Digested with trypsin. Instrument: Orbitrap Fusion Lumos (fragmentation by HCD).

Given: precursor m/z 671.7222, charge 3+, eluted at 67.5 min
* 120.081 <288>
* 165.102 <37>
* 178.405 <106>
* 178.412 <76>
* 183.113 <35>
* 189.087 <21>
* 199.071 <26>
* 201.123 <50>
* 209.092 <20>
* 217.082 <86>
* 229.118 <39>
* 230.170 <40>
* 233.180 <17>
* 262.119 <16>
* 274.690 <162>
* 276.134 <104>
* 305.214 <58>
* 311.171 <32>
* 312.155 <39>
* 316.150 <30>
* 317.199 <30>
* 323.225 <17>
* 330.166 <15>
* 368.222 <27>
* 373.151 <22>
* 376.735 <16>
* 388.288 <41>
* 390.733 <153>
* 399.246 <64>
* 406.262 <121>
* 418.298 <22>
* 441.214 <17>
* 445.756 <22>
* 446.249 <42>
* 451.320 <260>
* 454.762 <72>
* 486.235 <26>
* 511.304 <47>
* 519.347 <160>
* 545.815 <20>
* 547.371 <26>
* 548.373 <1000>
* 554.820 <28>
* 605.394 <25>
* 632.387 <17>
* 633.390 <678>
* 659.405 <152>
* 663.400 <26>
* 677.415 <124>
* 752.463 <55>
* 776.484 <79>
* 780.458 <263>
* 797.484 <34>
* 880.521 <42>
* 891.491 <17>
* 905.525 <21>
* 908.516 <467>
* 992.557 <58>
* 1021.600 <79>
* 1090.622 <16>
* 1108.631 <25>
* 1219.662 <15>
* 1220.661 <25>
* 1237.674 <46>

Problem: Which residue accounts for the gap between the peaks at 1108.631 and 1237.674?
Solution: The separation is 129.043, consistent with glutamate (E) at residue mass 129.043.

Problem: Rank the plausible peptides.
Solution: (tmtpro)-TLNFQISEVEPK(tmtpro)
P(correct): 99%

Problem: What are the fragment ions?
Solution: 451.320 = y1+ | 548.373 = y2+ | 274.690 = y2++ | 677.415 = y3+ | 776.484 = y4+ | 905.525 = y5+ | 992.557 = y6+ | 406.262 = b1+ | 519.347 = b2+ | 633.390 = b3+ | 780.458 = b4+ | 908.516 = b5+ | 1021.600 = b6+ | 1108.631 = b7+ | 1237.674 = b8+ | 659.405 = y3-H2O+ | 891.491 = b5-NH3+ | 1090.622 = b7-H2O+ | 1219.662 = b8-H2O+ | 605.394 = a3+ | 752.463 = a4+ | 880.521 = a5+ | 183.113 = int IS-H2O | 189.087 = int SE-CO | 199.071 = int SE-H2O | 201.123 = int IS | 217.082 = int SE | 229.118 = int EV | 262.119 = int NF | 276.134 = int FQ | 312.155 = int ISE-H2O | 316.150 = int SEV | 330.166 = int ISE | 120.081 = immonium F | 305.214 = cleaved tag

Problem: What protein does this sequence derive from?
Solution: N-alpha-acetyltransferase 10 (NAA10, P41227), residues 125 to 136; number of other genes with the same peptide: 1.

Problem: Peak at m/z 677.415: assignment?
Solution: Ion: y3+. m/z: 677.415. Corresponds to the last 3 residues (EPK), charge 1+.

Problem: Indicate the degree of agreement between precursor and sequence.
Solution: We calculate m/z 671.7219, so the error is +0.4 ppm.